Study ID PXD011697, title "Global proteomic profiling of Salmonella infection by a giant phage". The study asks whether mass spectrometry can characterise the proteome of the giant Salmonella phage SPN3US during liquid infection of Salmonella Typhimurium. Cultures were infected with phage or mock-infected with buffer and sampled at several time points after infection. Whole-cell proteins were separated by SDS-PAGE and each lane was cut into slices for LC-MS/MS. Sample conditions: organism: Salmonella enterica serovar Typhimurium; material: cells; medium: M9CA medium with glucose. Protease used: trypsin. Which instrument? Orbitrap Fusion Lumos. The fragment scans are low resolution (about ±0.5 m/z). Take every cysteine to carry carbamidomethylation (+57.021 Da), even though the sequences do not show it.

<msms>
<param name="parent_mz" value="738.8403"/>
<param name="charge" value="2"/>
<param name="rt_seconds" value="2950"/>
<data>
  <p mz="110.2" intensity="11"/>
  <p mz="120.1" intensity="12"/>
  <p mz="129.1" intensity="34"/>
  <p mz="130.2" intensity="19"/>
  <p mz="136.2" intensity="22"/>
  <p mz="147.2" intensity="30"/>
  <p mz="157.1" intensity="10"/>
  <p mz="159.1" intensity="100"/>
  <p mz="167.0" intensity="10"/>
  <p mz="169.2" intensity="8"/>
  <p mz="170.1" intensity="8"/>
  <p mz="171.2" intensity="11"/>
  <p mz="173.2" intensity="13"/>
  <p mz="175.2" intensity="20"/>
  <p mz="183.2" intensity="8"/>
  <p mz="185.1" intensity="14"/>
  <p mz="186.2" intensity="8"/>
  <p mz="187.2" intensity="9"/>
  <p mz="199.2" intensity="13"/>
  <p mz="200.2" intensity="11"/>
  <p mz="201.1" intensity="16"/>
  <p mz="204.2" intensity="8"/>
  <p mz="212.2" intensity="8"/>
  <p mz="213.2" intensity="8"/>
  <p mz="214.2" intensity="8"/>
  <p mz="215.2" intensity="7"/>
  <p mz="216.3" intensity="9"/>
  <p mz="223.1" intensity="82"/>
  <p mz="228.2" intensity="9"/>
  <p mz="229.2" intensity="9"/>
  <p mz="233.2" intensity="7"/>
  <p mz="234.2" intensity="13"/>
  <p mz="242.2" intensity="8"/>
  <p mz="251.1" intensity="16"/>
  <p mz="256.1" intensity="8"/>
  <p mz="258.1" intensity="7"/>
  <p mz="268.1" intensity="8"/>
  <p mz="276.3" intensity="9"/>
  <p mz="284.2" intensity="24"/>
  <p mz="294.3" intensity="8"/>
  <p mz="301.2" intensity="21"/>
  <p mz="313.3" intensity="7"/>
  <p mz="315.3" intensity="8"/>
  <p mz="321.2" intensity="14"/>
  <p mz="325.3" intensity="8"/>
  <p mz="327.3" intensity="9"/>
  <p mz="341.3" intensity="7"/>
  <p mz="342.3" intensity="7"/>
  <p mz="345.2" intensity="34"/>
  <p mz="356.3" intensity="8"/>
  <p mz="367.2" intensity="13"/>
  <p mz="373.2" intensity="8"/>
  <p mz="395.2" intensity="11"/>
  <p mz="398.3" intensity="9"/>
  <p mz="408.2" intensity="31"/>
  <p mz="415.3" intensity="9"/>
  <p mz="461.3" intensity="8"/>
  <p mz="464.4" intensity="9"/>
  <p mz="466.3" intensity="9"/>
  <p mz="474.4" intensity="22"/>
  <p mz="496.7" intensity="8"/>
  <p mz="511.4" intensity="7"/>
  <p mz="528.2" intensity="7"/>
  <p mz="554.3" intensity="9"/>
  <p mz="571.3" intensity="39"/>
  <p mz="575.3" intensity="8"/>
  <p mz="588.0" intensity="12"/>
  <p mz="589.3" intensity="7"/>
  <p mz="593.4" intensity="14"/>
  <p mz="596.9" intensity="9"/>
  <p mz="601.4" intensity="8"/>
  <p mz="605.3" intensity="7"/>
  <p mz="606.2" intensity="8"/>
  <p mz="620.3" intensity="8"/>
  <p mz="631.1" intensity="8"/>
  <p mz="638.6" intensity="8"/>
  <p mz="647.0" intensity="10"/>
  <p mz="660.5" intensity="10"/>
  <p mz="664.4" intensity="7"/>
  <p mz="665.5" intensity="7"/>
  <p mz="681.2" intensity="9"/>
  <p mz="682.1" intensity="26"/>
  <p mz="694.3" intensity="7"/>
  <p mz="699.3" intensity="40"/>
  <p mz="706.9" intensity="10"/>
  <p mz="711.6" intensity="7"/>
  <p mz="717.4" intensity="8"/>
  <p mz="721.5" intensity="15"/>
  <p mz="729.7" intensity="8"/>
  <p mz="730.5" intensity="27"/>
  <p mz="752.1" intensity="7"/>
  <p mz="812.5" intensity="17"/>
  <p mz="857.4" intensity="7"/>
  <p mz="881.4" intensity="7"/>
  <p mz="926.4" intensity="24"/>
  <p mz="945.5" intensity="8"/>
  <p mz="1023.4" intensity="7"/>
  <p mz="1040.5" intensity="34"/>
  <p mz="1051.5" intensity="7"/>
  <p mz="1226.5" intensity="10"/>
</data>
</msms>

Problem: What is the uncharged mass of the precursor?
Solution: Neutral mass: 1475.666 Da; formula: (m/z − 1.00728) × 2.

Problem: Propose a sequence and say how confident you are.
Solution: SYWNNIQYSSSK, probability 99%

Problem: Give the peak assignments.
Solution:
- y1-H2O+, 129.1
- immonium Y, 136.2
- y1+, 147.2
- immonium W, 159.1
- a2+, 223.1
- b2-H2O+, 233.2
- y2+, 234.2
- b2+, 251.1
- y3+, 321.2
- y4+, 408.2
- y5+, 571.3
- y6+, 699.3
- parent-H2O++, 729.7
- y7+, 812.5
- y8+, 926.4
- y9-NH3+, 1023.4
- y9+, 1040.5
- b8-H2O+, 1051.5
- y10+ or b10-NH3+, 1226.5